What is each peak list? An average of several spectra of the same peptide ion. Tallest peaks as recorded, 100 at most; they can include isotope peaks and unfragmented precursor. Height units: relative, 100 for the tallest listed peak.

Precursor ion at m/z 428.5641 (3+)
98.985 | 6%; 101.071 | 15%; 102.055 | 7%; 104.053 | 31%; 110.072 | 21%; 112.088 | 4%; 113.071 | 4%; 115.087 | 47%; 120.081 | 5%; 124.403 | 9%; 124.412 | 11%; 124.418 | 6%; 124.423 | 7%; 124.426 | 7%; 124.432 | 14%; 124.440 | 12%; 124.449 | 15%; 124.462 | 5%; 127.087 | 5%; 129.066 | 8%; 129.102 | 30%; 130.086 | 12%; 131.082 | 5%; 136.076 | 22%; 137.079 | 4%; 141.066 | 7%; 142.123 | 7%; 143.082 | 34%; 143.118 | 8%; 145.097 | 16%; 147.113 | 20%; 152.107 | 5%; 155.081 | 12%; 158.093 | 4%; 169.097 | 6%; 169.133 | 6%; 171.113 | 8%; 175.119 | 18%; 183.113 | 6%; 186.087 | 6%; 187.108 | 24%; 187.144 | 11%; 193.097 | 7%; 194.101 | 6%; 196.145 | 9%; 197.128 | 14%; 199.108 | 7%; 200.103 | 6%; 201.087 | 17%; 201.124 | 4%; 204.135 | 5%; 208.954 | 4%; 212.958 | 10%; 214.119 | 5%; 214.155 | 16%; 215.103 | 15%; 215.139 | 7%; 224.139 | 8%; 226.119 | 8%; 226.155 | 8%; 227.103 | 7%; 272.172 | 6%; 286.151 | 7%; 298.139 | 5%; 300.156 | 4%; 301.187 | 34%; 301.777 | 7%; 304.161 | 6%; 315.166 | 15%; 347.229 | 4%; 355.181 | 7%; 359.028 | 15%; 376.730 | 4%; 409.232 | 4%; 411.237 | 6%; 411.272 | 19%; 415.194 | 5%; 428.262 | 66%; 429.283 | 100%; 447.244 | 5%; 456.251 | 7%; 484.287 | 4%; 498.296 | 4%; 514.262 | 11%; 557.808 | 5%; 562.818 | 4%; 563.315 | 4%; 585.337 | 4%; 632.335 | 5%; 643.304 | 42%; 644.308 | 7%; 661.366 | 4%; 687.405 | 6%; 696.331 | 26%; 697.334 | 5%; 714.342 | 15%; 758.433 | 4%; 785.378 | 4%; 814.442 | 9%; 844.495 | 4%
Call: QIMPGTATHTVK
Assignment confidence: very high
PTMs: none
Intensity explained: 17%
Cleavages seen: 6 of 11
Protein: Soluble lytic murein transglycosylase (slt, P0AGC3)
Position in protein: 523-534
Species: Escherichia coli
Matched peaks: 147.113 y1+, 347.229 y3+, 484.287 y4+, 585.337 y5+, 814.442 y8+, 456.251 y9++, 129.102 y1-H2O+, 130.086 y1-NH3+, 447.244 y9-H2O++, 224.139 b2-H2O+, 355.181 b3-H2O+, 101.071 a1+, 214.155 a2+, 104.053 M immonium, 110.072 H immonium

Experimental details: Organism: Escherichia coli. How were the ions fragmented? By HCD.